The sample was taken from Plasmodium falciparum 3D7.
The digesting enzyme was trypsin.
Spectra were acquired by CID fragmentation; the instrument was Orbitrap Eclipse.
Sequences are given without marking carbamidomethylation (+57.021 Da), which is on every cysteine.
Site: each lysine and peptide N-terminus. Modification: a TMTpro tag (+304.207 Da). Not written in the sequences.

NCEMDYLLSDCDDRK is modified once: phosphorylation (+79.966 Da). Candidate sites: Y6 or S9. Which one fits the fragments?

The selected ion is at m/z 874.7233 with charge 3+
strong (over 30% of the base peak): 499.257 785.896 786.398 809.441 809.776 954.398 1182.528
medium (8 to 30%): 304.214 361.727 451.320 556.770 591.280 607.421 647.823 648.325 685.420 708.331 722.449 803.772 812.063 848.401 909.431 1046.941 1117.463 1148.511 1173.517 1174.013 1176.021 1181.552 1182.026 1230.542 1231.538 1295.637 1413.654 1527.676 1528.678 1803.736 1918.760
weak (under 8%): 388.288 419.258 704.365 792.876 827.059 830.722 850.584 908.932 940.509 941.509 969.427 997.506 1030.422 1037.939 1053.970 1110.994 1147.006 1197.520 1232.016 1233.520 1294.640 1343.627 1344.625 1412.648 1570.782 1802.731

The modified site is S9, giving NCEMDYLLS(+79.97)DCDDRK. Judged by b6+ at 1117.463, b7+ at 1230.542 and b8+ at 1343.627, the fit is to S9 and not to Y6.

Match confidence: secure, 99%
Explained peaks: y1+ at 451.320, y2+ at 607.421, y2++ at 304.214, y3+ at 722.449, y3++ at 361.727, y5+ at 997.506, y5++ at 499.257, y6++ at 556.770, b1+ at 419.258, b3+ at 708.331, b5+ at 954.398, b6+ at 1117.463, b7+ at 1230.542, b8+ at 1343.627, y7-H3PO4+ at 1181.552, y7-H3PO4++ at 591.280, y8-H3PO4+ at 1294.640, y8-H3PO4++ at 647.823, y9-H3PO4++ at 704.365, y10-H3PO4+ at 1570.782, y10-H3PO4++ at 785.896, y12-H3PO4++ at 908.932, b9-H3PO4+ at 1412.648, b10-H3PO4+ at 1527.676, b12-H3PO4+ at 1802.731, y8-H3PO4++ M+1 at 648.325, y10-H3PO4++ M+1 at 786.398, y12-H3PO4++ M+1 at 909.431, b7+ M+1 at 1231.538, y8-H3PO4+ M+1 at 1295.637, b8+ M+1 at 1344.625, b9-H3PO4+ M+1 at 1413.654, b10-H3PO4+ M+1 at 1528.678